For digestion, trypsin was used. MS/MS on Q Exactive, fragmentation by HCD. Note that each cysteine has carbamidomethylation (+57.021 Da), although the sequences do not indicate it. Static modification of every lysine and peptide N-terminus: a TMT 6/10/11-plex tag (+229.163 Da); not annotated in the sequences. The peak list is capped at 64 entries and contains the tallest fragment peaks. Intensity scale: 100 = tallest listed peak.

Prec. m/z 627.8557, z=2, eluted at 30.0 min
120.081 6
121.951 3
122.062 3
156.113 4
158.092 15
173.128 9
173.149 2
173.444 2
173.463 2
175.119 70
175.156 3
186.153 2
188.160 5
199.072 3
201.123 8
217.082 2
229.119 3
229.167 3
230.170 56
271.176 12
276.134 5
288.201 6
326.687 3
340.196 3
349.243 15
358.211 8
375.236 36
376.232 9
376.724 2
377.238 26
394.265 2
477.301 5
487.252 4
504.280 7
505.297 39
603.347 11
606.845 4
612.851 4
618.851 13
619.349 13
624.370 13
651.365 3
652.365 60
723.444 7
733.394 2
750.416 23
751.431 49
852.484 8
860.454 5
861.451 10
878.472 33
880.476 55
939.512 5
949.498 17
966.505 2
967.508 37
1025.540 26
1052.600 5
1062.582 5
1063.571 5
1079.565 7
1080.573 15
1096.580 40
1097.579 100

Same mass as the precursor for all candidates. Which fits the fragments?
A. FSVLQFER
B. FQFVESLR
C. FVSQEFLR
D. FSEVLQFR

Candidate B, FQFVESLR.

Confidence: 99%
Ion assignments:
175.12: y1
288.20: y2
375.24: y3
504.28: y4
603.35: y5
750.42: y6
878.47: y7
377.24: b1
505.30: b2
652.37: b3
751.43: b4
880.48: b5
967.51: b6
158.09: y1-17
271.18: y2-17
358.21: y3-17
487.25: y4-17
733.39: y6-17
860.45: y7-18
861.45: y7-17
949.50: b6-18
1062.58: b7-18
1063.57: b7-17
349.24: a1
477.30: a2
624.37: a3
723.44: a4
852.48: a5
939.51: a6
618.85: precursor-18^2
173.13: internal SL-28
199.07: internal ES-18
201.12: internal SL
217.08: internal ES
229.12: internal VE
276.13: internal QF
120.08: imm F
230.17: tag ion
619.35: precursor-18^2 M+1